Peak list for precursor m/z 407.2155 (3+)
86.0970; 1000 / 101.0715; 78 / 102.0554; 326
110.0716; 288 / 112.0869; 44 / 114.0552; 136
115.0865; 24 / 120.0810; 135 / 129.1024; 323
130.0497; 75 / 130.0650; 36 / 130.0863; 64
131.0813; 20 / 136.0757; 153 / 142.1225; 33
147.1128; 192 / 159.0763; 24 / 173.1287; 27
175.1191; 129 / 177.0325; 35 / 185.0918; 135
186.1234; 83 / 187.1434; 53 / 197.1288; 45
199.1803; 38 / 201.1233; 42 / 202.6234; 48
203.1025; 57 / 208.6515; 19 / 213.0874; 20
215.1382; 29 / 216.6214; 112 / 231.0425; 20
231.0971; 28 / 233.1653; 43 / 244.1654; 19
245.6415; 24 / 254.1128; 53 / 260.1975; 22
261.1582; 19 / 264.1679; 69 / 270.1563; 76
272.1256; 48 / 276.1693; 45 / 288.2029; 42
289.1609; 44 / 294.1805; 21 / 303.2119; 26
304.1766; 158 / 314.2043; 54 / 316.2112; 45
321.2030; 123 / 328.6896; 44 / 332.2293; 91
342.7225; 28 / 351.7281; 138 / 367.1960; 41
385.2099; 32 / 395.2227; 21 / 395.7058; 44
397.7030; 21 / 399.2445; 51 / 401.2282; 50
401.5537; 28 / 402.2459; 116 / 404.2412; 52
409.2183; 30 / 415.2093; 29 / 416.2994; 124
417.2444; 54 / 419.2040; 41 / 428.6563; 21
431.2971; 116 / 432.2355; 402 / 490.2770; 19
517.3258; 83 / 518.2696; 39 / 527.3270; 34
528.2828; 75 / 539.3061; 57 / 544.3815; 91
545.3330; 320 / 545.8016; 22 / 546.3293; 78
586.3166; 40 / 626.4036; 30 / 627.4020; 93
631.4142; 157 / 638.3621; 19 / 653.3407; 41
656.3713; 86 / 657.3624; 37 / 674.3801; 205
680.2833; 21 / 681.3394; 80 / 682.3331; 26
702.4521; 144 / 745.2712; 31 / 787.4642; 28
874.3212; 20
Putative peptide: FRDVYHLNR
Probability: 90%
Mods: none | Elemental formula: C55H82N18O14 | Precursor error: -0.9 ppm | Explained intensity: 29% | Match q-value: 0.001 | Measured neutral mass: 1218.625 Da
Marked peaks: immonium L/I 86.0970; immonium H 110.0716; immonium R-17 112.0869; immonium F 120.0810; immonium Y 136.0757; y1 175.1191; y4^2 270.1563; y2 289.1609; b2 304.1766; y3 402.2459; b3 419.2040; a4 490.2770; b4 518.2696; y4 539.3061; a5 653.3407; b5 681.3394

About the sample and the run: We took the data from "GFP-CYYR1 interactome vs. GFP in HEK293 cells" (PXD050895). Organism of origin: Homo sapiens. GFP-Trap pull-down from transfected HEK293 lysates, on-bead trypsin/LysC digestion, C18 StageTip desalting; nanoLC (50 cm C18, 91 min gradient) on Q Exactive HF-X, data-dependent top-20 HCD, label-free quantification. Conditions of this sample: strain: HEK293; material: cell lysate; extract: GFP-Trap affinity pull-down. Cleavage enzyme: trypsin. The measurements used Q Exactive HF-X as the mass spectrometer and HCD for fragmentation.